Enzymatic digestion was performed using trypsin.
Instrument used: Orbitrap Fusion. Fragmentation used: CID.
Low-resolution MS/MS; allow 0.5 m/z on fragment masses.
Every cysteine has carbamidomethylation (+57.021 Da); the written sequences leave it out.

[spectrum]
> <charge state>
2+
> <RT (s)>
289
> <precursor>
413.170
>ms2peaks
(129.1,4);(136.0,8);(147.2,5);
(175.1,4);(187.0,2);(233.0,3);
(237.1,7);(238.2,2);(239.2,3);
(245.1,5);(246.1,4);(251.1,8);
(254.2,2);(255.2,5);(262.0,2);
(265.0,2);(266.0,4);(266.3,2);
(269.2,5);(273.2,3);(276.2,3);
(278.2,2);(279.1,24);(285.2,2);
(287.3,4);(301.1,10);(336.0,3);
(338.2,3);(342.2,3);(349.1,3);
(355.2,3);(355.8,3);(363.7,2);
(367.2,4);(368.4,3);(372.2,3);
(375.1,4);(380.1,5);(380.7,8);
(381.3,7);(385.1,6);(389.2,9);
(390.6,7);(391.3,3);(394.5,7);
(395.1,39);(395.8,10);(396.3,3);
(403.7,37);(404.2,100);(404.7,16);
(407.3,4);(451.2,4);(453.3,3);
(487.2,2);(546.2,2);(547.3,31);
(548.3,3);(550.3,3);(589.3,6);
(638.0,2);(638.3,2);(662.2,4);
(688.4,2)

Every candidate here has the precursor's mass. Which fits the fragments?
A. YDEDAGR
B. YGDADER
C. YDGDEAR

C, sequence YDGDEAR. Series b and y, matched ions: 4 for A, 5 for B and 8 for C.

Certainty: secure, 98%
Ions assigned: 175.1 is y1, 251.1 is a2, 279.1 is b2, 336.0 is b3, 375.1 is y3, 404.2 is p-18(2+), 451.2 is b4, 547.3 is y5, 548.3 is y5 13C